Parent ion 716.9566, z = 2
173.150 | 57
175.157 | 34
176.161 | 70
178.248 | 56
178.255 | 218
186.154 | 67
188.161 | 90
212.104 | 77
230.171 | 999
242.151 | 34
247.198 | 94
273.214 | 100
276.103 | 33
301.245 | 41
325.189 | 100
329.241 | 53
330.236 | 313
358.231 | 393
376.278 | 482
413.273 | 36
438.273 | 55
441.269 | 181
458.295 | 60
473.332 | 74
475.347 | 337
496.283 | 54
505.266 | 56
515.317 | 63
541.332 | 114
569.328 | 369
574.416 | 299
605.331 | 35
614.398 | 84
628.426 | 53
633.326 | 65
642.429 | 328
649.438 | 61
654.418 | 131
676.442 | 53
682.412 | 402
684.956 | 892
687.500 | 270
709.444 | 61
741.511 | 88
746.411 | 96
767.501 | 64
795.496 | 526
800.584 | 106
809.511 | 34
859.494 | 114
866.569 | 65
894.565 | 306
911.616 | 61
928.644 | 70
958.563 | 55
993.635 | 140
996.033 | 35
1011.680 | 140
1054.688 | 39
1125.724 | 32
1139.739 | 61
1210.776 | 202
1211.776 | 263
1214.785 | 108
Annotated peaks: y1 (376.278) | y2 (475.347) | y3 (574.416) | y4 (687.500) | y5 (800.584) | y6 (928.644) | b1 (358.231) | b2 (505.266) | b3 (633.326) | b4 (746.411) | b5 (859.494) | b6 (958.563) | y6-NH3 (911.616) | y7-CH4SO (1011.680) | b2-CH4SO (441.269) | b3-CH4SO (569.328) | b4-CH4SO (682.412) | b5-CH4SO (795.496) | b6-CH4SO (894.565) | b7-CH4SO (993.635) | a1 (330.236) | a3 (605.331) | prec-CH4SO 2+ (684.956) | tag ion (230.171)
Hits: {"[TMT6plex]-QM[Oxidation]QLLVVK[TMT6plex]": "99%"}
Mods: a TMT 6/10/11-plex tag on the N-terminus, oxidation on M2 and a TMT 6/10/11-plex tag on K8 | Molecular formula: C59[13C]8H119N13[15N]2O16S | Precursor error: +6.8 ppm | Bonds covered: 7 of 7 | Protein match: 3'-5' exonuclease DinG (dinG, B8FZZ1) | Protein's organism: Desulfitobacterium hafniense | Neutral mass: 1431.899 Da

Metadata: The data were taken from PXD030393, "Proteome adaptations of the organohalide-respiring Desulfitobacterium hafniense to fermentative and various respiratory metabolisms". Sample origin: Desulfitobacterium hafniense DCB-2. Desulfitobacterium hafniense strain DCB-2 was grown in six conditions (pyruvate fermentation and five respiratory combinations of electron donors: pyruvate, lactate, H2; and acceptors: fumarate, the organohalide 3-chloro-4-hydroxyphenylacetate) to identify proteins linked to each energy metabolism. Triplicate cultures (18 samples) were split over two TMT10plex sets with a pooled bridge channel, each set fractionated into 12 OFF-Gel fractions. Conditions of this sample: strain: DCB-2; material: cells; extract: OFF-Gel peptide fraction; fraction: 12. Peptides were produced with trypsin as the protease. Acquisition details: instrument Orbitrap Fusion Lumos, fragmentation HCD.